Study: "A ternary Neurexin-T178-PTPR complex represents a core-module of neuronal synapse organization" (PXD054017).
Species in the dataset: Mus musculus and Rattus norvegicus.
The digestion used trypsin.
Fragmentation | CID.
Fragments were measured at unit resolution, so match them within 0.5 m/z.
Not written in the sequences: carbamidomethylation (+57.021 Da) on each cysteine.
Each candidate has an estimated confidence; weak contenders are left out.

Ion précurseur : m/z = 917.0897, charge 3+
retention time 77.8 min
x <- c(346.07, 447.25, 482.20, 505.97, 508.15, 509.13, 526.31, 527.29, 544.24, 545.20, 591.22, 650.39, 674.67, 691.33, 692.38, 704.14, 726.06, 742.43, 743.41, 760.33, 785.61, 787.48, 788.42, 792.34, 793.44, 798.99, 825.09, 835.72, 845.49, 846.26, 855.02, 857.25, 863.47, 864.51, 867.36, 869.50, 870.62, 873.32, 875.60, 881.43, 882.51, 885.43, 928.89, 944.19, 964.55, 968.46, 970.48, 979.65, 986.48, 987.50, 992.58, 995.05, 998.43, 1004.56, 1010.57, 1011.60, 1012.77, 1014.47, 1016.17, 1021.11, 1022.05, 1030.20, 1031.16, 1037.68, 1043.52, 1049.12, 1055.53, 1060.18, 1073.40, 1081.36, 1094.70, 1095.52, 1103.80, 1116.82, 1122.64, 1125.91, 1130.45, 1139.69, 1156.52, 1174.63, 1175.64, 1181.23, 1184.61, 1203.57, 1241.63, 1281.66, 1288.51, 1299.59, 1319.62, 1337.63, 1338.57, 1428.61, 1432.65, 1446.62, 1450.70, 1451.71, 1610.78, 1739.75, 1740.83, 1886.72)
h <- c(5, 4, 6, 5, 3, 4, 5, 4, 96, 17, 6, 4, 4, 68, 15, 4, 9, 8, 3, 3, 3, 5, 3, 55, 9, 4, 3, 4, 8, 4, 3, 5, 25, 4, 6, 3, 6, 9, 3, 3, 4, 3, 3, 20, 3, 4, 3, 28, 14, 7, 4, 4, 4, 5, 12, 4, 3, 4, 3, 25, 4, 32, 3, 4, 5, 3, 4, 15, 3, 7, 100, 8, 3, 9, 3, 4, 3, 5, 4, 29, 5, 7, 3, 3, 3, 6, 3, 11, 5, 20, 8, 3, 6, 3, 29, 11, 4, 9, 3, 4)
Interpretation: LSGLELEDEGMYICEFATFPTGNR (confidence 0.99)
Modifications: only the fixed ones | Monoisotopic mass: 2748.2411 Da | Explained intensity: 78% | Backbone bonds with an ion: 13 of 23 | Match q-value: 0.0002 | Protein match: Nectin-1 (Nectin1, Q9JKF6) | Residues: 111-134 | Organism: Mus musculus
Matched peaks: y4+ 447.25, y5-H2O+ 526.31, y5+ 544.24, y5+ iso1 545.20, y6+ 691.33, y6+ iso1 692.38, b13++ 726.06, b7+ 742.43, b7+ iso1 743.41, y7+ 792.34, y7+ iso1 793.44, y8+ 863.47, y8+ iso1 864.51, y15-H2O++ 873.32, y15++ 882.51, b16++ 944.19, b9-H2O+ 968.46, b17++ 979.65, b9+ 986.48, b9+ iso1 987.50, y9-H2O+ 992.58, y17++ 1004.56, y9+ 1010.57, y9+ iso1 1011.60, b18-H2O++ 1021.11, b18++ 1030.20, b10+ 1043.52, y18-H2O++ 1060.18, b19-H2O++ 1094.70, y19-H2O++ or y19-NH3++ 1116.82, y10+ 1139.69, b11-H2O+ 1156.52, b11+ 1174.63, b11+ iso1 1175.64, y11-H2O+ 1281.66, y11+ 1299.59, b12-H2O+ 1319.62, b12+ 1337.63, b12+ iso1 1338.57, b13-H2O+ 1432.65, b13+ 1450.70, b13+ iso1 1451.71, b14+ 1610.78, b15+ 1739.75, b15+ iso1 1740.83